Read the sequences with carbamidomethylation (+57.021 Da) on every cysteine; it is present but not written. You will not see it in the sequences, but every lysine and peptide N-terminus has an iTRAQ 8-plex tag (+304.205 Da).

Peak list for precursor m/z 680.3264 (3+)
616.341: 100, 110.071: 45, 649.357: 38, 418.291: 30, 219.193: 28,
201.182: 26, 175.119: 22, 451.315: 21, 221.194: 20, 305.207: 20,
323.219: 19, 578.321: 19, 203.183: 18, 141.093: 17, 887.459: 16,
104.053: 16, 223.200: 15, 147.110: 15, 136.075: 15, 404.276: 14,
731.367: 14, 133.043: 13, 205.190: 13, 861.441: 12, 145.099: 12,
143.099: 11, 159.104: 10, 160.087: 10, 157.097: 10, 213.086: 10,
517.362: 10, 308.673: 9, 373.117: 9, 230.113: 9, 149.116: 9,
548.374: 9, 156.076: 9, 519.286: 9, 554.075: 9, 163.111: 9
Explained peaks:
175.119: y1
519.286: y5
616.341: y6
308.673: y6²⁺
731.367: y7
887.459: y9
418.291: b1
578.321: b2
649.357: b3
861.441: b5
373.117: int. PDC
104.053: immonium M
133.043: immonium C(cam)
Top hit: LCAPDCMGVDPGTSVR - firm
Precursor mass error: -0.7 ppm
Bond coverage: 9 of 15
Source protein: Chitin-binding type-2 domain-containing protein (C7M84_008580, A0A3R7PPG5)
Residues whose order the peaks leave open: P4-D5, C6-M7, G8-V9, G12-V15

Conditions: The origin of the sample is Penaeus vannamei. The sample: material: hepatopancreas; treatment: white spot syndrome virus infection; time: 12 h post infection. The enzyme used for digestion was trypsin. Instrument = Q Exactive HF.